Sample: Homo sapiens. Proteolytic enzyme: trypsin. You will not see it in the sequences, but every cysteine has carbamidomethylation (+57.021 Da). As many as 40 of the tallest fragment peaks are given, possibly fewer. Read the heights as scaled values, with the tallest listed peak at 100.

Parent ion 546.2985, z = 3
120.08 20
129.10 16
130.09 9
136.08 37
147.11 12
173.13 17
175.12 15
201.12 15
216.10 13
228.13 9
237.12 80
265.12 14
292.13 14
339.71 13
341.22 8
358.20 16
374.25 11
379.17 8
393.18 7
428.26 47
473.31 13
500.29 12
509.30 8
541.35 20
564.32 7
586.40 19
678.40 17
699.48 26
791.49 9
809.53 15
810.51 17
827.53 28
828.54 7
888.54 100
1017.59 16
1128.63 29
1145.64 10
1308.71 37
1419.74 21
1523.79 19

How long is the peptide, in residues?
14 residues in total.

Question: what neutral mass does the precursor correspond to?
1635.874 Da, the result of (m/z minus 1.00728) times 3.

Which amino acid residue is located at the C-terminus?
Arginine, symbol R.

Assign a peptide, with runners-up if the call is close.
LSQYQEPLHLPGVR - secure, 99%

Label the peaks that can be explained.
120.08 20 unassigned
129.10 16 unassigned
130.09 9 unassigned
136.08 37 Imm-Y
147.11 12 unassigned
173.13 17 a2+
175.12 15 y1+
201.12 15 b2+
216.10 13 internal-SQ
228.13 9 unassigned
237.12 80 unassigned
265.12 14 unassigned
292.13 14 internal-QY
339.71 13 y6++
341.22 8 unassigned
358.20 16 unassigned
374.25 11 unassigned
379.17 8 unassigned
393.18 7 unassigned
428.26 47 y4+
473.31 13 unassigned
500.29 12 y9-H2O++
509.30 8 y9++
541.35 20 y5+
564.32 7 y10-H2O++
586.40 19 unassigned
678.40 17 y6+
699.48 26 unassigned
791.49 9 y7+
809.53 15 unassigned
810.51 17 unassigned
827.53 28 unassigned
828.54 7 unassigned
888.54 100 y8+
1017.59 16 y9+
1128.63 29 y10-NH3+
1145.64 10 y10+
1308.71 37 y11+
1419.74 21 y12-NH3+
1523.79 19 y13+
Probably mixed in: TYQLLVQVK [z=2] - 147.11 = y1+, 265.12 = b2+, 393.18 = b3+, 473.31 = y4+, 586.40 = y5+, 699.48 = y6+